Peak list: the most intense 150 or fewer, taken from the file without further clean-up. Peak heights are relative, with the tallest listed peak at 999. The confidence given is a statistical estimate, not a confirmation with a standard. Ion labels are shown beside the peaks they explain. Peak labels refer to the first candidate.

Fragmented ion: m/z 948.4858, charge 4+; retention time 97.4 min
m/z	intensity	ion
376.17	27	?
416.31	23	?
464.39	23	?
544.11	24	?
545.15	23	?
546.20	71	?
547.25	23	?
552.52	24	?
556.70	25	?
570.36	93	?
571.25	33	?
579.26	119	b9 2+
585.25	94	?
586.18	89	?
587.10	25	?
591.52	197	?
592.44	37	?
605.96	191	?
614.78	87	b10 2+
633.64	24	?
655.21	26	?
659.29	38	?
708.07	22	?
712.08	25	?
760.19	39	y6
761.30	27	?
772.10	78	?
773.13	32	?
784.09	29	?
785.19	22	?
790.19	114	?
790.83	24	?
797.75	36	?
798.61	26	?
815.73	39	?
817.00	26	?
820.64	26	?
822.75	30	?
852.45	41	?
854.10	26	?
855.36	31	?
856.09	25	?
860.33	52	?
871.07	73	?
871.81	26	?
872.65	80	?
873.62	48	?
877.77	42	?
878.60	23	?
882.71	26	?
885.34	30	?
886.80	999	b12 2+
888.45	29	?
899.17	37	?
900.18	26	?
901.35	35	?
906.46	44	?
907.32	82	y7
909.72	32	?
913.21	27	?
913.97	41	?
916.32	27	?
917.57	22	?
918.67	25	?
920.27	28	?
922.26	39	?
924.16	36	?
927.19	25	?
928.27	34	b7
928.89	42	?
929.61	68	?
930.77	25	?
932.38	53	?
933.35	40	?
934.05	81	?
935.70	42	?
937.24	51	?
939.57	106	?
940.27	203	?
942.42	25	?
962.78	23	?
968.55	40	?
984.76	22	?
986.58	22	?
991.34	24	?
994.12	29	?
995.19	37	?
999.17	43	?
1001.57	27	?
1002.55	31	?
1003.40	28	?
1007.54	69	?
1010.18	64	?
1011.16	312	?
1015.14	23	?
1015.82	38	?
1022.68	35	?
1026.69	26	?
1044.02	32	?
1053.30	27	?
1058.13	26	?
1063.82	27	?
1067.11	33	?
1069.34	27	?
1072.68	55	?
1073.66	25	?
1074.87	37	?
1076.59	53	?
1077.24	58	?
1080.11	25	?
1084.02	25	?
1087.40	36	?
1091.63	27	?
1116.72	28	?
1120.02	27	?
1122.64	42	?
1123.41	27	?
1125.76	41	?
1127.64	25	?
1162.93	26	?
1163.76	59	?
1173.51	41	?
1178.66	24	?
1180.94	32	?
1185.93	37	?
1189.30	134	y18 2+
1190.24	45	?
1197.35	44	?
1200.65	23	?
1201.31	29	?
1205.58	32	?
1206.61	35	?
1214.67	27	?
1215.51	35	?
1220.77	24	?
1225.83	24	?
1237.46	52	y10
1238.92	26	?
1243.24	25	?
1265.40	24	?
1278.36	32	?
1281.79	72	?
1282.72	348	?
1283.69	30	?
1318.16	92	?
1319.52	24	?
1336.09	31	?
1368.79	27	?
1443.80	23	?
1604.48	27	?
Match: (tmt)-LDNTVVGQTAWK(tmt)PC(cam)GPNAWDQSFTLELER (confidence 0.99)
Molecular formula: C163[13C]8H262N42[15N]2O51S; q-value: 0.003; Source protein: Serine/threonine-protein kinase N1 (Pkn1, P70268); Protein positions: 400-428; Neutral mass: 3789.914 Da; Stretches of unproven order: L1-G7, Q8-T9, P13-W19, D20-S22, T24-R29

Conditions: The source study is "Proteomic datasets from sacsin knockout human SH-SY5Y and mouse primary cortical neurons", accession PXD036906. The analysed material came from Mus musculus. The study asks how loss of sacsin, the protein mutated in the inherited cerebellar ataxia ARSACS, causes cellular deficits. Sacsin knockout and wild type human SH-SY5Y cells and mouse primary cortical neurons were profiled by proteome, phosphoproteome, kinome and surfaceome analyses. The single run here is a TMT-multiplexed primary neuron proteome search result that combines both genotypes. The digesting enzyme was trypsin. Fragmentation technique: CID. Fragment masses are of low resolution, good to about 0.5 m/z.